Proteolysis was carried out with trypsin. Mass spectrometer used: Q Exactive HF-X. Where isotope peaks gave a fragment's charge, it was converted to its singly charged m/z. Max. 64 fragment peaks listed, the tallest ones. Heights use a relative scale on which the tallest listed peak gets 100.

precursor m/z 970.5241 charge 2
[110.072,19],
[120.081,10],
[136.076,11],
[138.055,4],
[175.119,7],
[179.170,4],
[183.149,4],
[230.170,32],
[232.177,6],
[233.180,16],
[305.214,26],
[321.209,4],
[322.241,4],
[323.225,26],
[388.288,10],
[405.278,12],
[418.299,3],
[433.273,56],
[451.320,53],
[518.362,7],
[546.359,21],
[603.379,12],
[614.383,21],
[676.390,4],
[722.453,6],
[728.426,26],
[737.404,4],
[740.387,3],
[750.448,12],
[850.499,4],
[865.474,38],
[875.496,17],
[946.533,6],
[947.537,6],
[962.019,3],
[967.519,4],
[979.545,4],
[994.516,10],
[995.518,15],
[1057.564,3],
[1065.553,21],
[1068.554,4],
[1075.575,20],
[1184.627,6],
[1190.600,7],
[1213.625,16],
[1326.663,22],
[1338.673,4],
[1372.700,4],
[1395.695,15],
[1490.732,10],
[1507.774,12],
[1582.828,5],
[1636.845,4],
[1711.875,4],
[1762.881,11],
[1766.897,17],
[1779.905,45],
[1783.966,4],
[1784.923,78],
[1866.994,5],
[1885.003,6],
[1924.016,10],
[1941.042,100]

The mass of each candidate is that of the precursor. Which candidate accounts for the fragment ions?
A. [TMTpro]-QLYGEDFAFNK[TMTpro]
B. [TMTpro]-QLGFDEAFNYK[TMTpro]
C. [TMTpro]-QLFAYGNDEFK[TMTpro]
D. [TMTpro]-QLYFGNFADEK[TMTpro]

The answer is B. Compare the matched b and y ions: 4 for A, 16 for B, 5 for C and 4 for D.

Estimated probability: 99%
Peak labels: 120.081 = F immonium, 136.076 = Y immonium, 305.214 = intact tag, 405.278 = a1, 433.273 = b1, 451.320 = y1, 518.362 = a2, 546.359 = b2, 603.379 = b3, 614.383 = y2, 722.453 = a4, 728.426 = y3, 750.448 = b4, 865.474 = b5, 875.496 = y4, 946.533 = y5, 947.537 = y5 iso1, 962.019 = parent-NH3++, 994.516 = b6, 1057.564 = y6-H2O, 1065.553 = b7, 1075.575 = y6, 1190.600 = y7, 1326.663 = b9, 1507.774 = y10